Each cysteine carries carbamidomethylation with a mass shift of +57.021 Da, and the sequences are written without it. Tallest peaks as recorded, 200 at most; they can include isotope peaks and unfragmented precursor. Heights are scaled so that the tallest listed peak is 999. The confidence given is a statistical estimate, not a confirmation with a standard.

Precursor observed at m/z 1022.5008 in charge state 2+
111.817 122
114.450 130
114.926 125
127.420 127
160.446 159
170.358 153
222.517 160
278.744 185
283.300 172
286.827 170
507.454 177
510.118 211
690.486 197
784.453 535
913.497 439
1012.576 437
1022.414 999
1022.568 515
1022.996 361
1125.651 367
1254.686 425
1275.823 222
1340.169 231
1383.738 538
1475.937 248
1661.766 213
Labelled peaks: 784.453 is y_8; 913.497 is y_9; 1012.576 is y_10; 1125.651 is y_11; 1254.686 is y_12; 1383.738 is y_13
Call: DTSEDIEELVEPVAAHGPK[Label:13C(6)15N(2)]
Confidence: 90%
Modified residues: a heavy SILAC label on K19; Explained intensity: 36%; Backbone bonds with an ion: 6 of 18; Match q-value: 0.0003; Protein: 26S proteasome non-ATPase regulatory subunit 1 (PSMD1, Q99460); Position in protein: 916-934; Organism: Homo sapiens; Precursor neutral mass: 2042.987 Da; Order taken from the database: D1-I6, P12-K19

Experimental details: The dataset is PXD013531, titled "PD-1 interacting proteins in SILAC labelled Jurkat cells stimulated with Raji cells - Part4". The sample was sourced from Homo sapiens. Conditions of this sample: strain: Jurkat T cells with heavy-labelled Raji B cells; material: PD-1-OST affinity-purified complexes from cell lysate; extract: Strep-Tactin affinity purification. Proteolysis was carried out with trypsin. The measurements were made on Orbitrap Fusion Lumos. Processing: isotope clusters collapsed and converted to charge 1; other peaks left as measured.